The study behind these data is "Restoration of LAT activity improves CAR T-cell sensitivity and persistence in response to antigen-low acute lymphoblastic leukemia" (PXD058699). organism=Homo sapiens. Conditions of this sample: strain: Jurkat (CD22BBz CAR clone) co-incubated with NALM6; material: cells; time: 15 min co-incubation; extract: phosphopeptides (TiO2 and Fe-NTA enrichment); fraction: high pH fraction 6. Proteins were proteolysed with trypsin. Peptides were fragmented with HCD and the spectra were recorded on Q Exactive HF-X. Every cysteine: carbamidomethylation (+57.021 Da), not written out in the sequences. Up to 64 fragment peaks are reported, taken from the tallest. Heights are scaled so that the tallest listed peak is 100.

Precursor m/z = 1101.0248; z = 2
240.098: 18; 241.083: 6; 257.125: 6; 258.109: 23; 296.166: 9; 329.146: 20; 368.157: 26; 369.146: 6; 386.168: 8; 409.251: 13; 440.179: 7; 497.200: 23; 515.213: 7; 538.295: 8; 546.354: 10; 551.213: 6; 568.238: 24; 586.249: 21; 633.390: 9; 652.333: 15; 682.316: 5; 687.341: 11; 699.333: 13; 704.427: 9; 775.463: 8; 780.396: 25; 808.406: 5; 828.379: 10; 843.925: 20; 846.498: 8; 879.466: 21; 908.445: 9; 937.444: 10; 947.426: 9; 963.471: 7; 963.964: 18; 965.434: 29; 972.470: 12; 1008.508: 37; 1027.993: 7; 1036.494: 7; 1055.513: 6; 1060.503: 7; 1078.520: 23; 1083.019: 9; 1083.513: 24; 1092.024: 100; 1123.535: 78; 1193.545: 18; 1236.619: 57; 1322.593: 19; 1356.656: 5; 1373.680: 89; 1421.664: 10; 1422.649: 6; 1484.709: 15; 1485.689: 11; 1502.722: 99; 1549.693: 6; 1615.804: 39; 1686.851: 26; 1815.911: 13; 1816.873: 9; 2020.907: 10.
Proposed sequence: EQQEAIEHIDEVQNEIDR[Label:13C(6)]
Estimated confidence: secure
Modifications: a heavy SILAC label on R18
Molecular formula: C84[13C]6H143N27O37
Mass error: +0.5 ppm
Intensity explained: 88%
Backbone bonds with an ion: 16 of 17
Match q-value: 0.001
Observed mass: 2200.035 Da
Ions assigned: prec-H2O^2 at 1092.024 | y12 at 1502.722 | y11 at 1373.680 | y9 at 1123.535 | y10 at 1236.619 | y13 at 1615.804 | y8 at 1008.508 | b8 at 965.434 | b3-H2O at 368.157 | y14 at 1686.851 | y6 at 780.396 | b5-H2O at 568.238 | b2 at 258.109 | b4-H2O at 497.200 | b9 at 1078.520 | b5 at 586.249 | y7 at 879.466 | y14^2 at 843.925 | int(QEA) at 329.146 | b11 at 1322.593 | b2-H2O at 240.098 | y16-NH3^2 at 963.964 | b10 at 1193.545 | y5 at 652.333 | y12-H2O at 1484.709 | b6 at 699.333 | y3 at 409.251 | y16^2 at 972.470 | y11^2 at 687.341 | y12-NH3 at 1485.689 | b7 at 828.379 | b17 at 2020.907 | b12 at 1421.664 | a8 at 937.444 | b8-H2O at 947.426 | y2 at 296.166 | y15^2 at 908.445 | b3 at 386.168 | y4 at 538.295 | y17-NH3^2 at 1027.993 | b4 at 515.213 | b9-H2O at 1060.503 | y16-H2O^2 at 963.471 | b2-NH3 at 241.083 | int(QQ) at 257.125 | y11-NH3 at 1356.656 | y13^2 at 808.406